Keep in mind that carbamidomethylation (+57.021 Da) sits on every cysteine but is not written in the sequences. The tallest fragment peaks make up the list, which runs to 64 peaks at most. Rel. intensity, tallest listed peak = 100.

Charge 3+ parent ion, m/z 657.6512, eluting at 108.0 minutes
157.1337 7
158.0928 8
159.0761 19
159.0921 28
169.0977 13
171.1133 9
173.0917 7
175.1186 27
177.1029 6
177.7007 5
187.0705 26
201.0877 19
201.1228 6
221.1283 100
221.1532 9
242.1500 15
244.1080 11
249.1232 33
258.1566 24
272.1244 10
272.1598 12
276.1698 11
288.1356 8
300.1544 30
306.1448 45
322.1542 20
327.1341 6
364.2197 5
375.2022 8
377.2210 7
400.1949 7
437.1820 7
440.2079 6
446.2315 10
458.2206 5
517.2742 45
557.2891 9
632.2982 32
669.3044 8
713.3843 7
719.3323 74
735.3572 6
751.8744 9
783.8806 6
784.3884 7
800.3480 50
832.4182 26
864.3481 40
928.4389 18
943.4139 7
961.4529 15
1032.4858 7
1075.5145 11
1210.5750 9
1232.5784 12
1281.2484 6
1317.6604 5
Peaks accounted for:
m/z 221.13: a2
m/z 800.35: y7-CH4SO
m/z 306.14: b3
m/z 864.35: y7
m/z 249.12: b2
m/z 159.09: Imm-W
m/z 175.12: y1
m/z 258.16: y2-CH4SO
m/z 322.15: y2
m/z 242.15: internal GLA
m/z 1075.51: y9-CH4SO
m/z 751.87: y13-CH4SO++
m/z 288.14: b3-H2O
m/z 158.09: y1-NH3
m/z 784.39: y13++ iso1
m/z 400.19: internal GVWG
m/z 437.18: y3
m/z 783.88: y13++
m/z 327.13: y5++
Rank 1: TFGVWGLAFKPNTDDM[Oxidation]R
Confidence: 99%
Runners-up: none found
Mods: oxidation on M16; Molecular formula: C89H131N23O26S; Intensity explained: 46%; Cleavages seen: 8 of 16; Protein match: UDP-glucose 6-dehydrogenase (ugd, Q1LQG4)

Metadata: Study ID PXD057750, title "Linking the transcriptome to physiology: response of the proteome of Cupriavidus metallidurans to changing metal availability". Biological source: Cupriavidus metallidurans CH34. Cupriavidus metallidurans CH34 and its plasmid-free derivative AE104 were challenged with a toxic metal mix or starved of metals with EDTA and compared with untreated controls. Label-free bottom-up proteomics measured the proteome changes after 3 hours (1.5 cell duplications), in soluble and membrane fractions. Sample details: medium: Tris-buffered mineral salt medium with sodium gluconate. Protein cleavage by trypsin. MS2 spectra: HCD, acquired on Orbitrap Exploris 480.